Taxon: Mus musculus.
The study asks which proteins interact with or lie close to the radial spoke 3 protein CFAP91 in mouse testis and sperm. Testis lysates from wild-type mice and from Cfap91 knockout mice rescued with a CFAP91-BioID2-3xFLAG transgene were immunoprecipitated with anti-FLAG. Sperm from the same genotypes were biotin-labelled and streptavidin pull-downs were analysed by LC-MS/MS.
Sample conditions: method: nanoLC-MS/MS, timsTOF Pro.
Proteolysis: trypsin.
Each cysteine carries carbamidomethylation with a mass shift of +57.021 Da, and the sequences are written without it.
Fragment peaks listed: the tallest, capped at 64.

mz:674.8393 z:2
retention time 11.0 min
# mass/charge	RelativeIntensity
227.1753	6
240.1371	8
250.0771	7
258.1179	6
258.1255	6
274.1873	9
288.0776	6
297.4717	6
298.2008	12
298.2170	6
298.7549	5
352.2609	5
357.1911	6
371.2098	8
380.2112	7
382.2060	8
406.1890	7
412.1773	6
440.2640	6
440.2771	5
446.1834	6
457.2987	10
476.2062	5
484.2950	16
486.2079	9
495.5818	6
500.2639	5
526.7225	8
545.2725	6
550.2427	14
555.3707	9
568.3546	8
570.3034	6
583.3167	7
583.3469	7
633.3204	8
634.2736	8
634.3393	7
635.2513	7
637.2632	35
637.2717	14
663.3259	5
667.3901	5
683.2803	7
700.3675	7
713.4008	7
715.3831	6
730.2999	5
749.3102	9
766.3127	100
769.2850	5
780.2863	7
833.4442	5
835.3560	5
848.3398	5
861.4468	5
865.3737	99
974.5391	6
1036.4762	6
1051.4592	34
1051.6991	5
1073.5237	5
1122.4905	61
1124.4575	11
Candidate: LLAWVESSGCAR - confident
Elemental formula: C58H93N17O18S
Calculated monoisotopic mass: 1347.6605 Da
Precursor mass error: +2.6 ppm
Matched intensity: 52%
Bonds covered: 7 of 11
Source protein: Proteasome assembly chaperone 2 (Psmg2, Q9EST4)
Position in protein: 106-117
Order not shown by the fragments: S8-G9, C10-R12
Marked peaks: b_2 = 227.1753, AW internal = 258.1255, b_3 = 298.2170, AWV internal = 357.1911, LAW internal = 371.2098, y_3 = 406.1890, y_4-17 = 446.1834, b_4 = 484.2950, y_5 = 550.2427, y_6 = 637.2717, y_7 = 766.3127, y_8-17 = 848.3398, y_8 = 865.3737, y_9 = 1051.4592, y_10 = 1122.4905